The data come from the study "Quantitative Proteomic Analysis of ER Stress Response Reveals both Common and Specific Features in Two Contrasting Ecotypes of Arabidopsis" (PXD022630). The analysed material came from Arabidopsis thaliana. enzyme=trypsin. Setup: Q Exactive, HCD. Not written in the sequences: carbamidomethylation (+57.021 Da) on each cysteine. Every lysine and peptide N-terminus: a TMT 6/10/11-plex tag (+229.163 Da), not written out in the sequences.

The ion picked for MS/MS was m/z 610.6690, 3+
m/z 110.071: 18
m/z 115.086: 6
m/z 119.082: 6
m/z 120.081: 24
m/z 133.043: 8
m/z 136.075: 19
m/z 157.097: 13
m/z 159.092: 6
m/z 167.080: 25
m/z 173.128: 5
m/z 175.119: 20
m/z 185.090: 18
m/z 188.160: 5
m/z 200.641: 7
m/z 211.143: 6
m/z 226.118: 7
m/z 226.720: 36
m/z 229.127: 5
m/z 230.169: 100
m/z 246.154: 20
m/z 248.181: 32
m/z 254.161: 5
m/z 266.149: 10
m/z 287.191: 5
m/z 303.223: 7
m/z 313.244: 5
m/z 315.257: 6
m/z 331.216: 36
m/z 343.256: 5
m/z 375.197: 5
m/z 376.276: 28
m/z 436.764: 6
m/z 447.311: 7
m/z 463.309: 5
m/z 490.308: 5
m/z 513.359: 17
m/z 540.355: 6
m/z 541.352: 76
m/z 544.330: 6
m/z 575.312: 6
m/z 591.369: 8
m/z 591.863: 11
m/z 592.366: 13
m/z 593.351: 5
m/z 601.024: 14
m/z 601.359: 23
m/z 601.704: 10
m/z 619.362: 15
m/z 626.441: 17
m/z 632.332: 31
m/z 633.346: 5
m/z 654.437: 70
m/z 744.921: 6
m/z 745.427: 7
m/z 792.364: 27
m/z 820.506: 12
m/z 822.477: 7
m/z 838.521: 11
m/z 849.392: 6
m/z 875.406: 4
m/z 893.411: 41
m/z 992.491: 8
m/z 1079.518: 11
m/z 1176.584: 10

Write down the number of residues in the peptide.
15 residues.

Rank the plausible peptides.
TPLLPSVTCGTVEAR (prob. 99%)

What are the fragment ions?
230.17: intact tag, 541.35: b3, 654.44: b4, 893.41: y8, 331.22: b1, 632.33: y6, 792.36: y7, 167.08: int(PS-H2O), 246.15: y2, 175.12: y1, 185.09: int(PS), 626.44: a4, 513.36: a3, 157.10: int(PS-CO), 820.51: b6-H2O, 1079.52: y10, 838.52: b6, 133.04: imm C(cam), 992.49: y9, 303.22: a1, 211.14: int(PL), 575.31: y5, 633.35: y6 iso1, 375.20: y3, 229.13: y2-NH3, 875.41: y8-H2O

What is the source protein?
External alternative NAD(P)H-ubiquinone oxidoreductase B2, mitochondrial (NDB2, Q94BV7), residues 96 to 110 (shared; other genes: 9).

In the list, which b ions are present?
b1, b3, b4 and b6.

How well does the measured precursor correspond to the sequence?
-3.7 ppm, based on a calculated m/z of 610.6713.